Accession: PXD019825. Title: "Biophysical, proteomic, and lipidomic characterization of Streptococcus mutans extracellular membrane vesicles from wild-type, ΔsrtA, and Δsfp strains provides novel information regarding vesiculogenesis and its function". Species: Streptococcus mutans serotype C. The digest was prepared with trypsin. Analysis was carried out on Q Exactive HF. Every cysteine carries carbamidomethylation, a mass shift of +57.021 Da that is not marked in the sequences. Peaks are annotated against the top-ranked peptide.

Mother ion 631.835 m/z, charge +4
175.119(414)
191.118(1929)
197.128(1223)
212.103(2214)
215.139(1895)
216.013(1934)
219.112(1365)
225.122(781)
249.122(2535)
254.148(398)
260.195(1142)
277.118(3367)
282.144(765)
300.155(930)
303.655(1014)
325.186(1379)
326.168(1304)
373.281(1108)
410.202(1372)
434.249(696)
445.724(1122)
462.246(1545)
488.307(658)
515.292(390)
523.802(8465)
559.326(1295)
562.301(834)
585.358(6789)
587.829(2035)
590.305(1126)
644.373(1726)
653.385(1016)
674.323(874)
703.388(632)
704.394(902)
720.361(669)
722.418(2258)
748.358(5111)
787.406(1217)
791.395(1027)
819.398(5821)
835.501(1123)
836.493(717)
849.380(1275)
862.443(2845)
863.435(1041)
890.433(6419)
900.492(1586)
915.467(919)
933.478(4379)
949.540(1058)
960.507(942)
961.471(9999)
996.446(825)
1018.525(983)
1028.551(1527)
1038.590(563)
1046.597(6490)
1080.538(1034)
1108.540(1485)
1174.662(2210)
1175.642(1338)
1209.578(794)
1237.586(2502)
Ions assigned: 260.195 (y2 +IK); 373.281 (y3 +L); 488.307 (y4 +D); 585.358 (y5 +P); 722.418 (y6 +H); 835.501 (y7 +L); 949.540 (y8 +N); 1046.597 (y9 +P); 523.802 (y9++); 559.326 (y10++ +A); 1174.662 (y11 +G); 587.829 (y11++); 644.373 (y12++ +I); 562.301 (b4); 748.358 (b6 +GE); 819.398 (b7 +A); 410.202 (b7++); 890.433 (b8 +A); 445.724 (b8++); 961.471 (b9 +A); 1108.540 (b10 +F); 1237.586 (b11 +E); 515.292 (y9-NH3++); 191.118 (b3-H2O++); 720.361 (a6); 862.443 (a8); 933.478 (a9); 1080.538 (a10); 212.103 (int. PN); 219.112 (int. AF); 249.122 (int. FE-CO); 277.118 (int. FE); 282.144 (int. EIG-H2O); 300.155 (int. EIG); 325.186 (int. PNL); 326.168 (int. PDL); 462.246 (int. PNLH); 674.323 (int. PNLHPD)
Peptide candidates:
1. IREYGEAAAFEIGAPNLHPDLIK, probability 99%
Theoretical neutral mass: 2523.3122 Da
Cleavages seen: 17 of 22
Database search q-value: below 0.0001
Source protein: Ribonuclease Y (rny, Q8DVK7)
Neutral mass: 2523.311 Da
Order not fixed by the main ion series: I1-Y4, G5-E6, I22-K23